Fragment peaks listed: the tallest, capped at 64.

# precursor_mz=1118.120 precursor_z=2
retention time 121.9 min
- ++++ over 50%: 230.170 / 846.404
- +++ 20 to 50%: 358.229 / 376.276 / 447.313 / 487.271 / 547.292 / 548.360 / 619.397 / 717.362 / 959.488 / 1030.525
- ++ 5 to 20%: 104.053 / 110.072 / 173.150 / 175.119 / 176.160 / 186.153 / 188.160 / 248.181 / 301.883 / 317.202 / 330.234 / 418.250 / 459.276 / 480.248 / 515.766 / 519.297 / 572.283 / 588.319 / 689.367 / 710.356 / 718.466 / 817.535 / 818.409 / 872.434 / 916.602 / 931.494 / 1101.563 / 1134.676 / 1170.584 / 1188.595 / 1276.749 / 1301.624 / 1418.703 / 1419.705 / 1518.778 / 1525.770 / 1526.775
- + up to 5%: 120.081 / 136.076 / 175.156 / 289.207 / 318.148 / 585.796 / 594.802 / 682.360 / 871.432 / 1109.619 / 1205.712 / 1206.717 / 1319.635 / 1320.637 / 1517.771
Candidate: (tmt)-QETEEIAASMVVVATAK(tmt)
Probability: 0.99
Alternative assignments: -
Modified residues: a TMT 6/10/11-plex tag on the N-terminus and a TMT 6/10/11-plex tag on K17 | Calculated mass: 2234.2234 Da | Protein's organism: Mus musculus
Peak labels: y1 = 376.276, y2 = 447.313, y3 = 548.360, y4 = 619.397, y5 = 718.466, y6 = 817.535, y7 = 916.602, y9 = 1134.676, y10 = 1205.712, y11 = 1276.749, b1 = 358.229, b2 = 487.271, b3 = 588.319, b4 = 717.362, b5 = 846.404, b6 = 959.488, b7 = 1030.525, b8 = 1101.563, b9 = 1188.595, b10 = 1319.635, b11 = 1418.703, b12 = 1517.771, b9-H2O = 1170.584, b10-H2O = 1301.624, a1 = 330.234, a2 = 459.276, a4 = 689.367, a5 = 818.409, a6 = 931.494, internal SMV = 318.148, imm. M = 104.053, tag ion = 230.170, y10 13C = 1206.717, b10 13C = 1320.637, b11 13C = 1419.705, b12 13C = 1518.778

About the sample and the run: The material is from Mus musculus. Sample details: material: heart; mixed conditions: sexes and strains or genotypes in one TMT set; fraction: 3. The enzyme used for digestion was trypsin. Instrument: Q Exactive HF; fragmentation: HCD.